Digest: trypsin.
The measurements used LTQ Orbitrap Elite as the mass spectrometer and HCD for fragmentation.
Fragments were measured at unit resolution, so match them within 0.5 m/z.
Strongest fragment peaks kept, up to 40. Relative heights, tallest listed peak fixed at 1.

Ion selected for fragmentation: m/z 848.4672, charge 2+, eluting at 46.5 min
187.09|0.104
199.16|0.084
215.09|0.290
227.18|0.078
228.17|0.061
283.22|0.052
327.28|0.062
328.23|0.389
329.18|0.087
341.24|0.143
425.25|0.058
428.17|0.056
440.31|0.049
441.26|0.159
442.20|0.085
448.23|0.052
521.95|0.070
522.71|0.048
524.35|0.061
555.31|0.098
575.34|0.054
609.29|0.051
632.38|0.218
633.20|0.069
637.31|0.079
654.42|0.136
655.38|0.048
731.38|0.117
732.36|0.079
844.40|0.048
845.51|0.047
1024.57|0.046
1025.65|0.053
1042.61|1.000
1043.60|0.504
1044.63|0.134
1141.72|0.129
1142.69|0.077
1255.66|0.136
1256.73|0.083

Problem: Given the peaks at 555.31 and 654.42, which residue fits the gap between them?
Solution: The spacing of 99.11 matches valine (V), whose residue mass is 99.07.

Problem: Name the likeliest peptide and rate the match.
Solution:
- DVLLNVPTIVGGNGAEK - 0.99

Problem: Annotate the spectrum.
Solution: 575.34 y6, 632.38 y7, 731.38 y8, 844.40 y9, 1042.61 y11, 521.95 y11(2+), 1141.72 y12, 1255.66 y13, 215.09 b2, 328.23 b3, 441.26 b4, 555.31 b5, 654.42 b6, 1024.57 y11-H2O, 1025.65 y11-NH3, 637.31 b6-NH3, 187.09 a2, 633.20 y7 13C, 655.38 b6 13C, 1043.60 y11 13C, 1142.69 y12 13C, 1256.73 y13 13C

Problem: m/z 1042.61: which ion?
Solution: mz=1042.61; ion=y11; description=the last 11 residues (PTIVGGNGAEK), charge 1+